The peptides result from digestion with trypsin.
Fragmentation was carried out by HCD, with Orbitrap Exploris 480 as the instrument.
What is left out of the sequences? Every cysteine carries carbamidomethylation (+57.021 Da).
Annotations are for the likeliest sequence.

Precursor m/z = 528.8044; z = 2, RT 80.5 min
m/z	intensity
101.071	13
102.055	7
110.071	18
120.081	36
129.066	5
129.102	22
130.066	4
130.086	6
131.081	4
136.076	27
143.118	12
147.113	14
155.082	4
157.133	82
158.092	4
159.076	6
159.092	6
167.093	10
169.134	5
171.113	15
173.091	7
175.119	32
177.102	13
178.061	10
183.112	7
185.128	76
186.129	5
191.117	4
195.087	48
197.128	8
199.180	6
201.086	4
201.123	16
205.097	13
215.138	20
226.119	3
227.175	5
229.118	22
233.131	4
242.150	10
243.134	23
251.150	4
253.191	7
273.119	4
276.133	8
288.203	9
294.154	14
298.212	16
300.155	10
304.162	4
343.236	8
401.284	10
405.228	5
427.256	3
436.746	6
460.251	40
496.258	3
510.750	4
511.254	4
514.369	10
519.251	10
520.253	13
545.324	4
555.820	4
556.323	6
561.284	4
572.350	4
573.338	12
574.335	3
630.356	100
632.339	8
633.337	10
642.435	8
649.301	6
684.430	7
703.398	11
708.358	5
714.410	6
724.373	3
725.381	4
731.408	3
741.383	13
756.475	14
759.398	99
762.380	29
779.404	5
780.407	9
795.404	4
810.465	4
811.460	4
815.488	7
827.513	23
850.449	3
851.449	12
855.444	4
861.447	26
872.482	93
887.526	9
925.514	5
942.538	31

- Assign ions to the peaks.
  immonium E (102.055) | GI-CO internal (143.118) | a2 (157.133) | y1-NH3 (158.092) | GI internal (171.113) | y1 (175.119) | b2 (185.128) | b2 M+1 (186.129) | LL-CO internal (199.180) | VE-CO internal (201.123) | LE-CO internal (215.138) | LL internal (227.175) | VE internal (229.118) | LE internal (243.134) | b3 (298.212) | LEG internal (300.155) | y2 (304.162) | b4 (427.256) | y8++ (436.746) | y4 (460.251) | y5 (573.338) | y6 (630.356) | y7-H2O (741.383) | y7 (759.398) | y8 (872.482)

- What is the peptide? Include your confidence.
    ALLEGIGVER [confident]
Probably mixed in: GFAFLSQER (2+), giving b2 (205.097) | b3 (276.133) | y4 (519.251) | y5 (632.339) | y6 (779.404)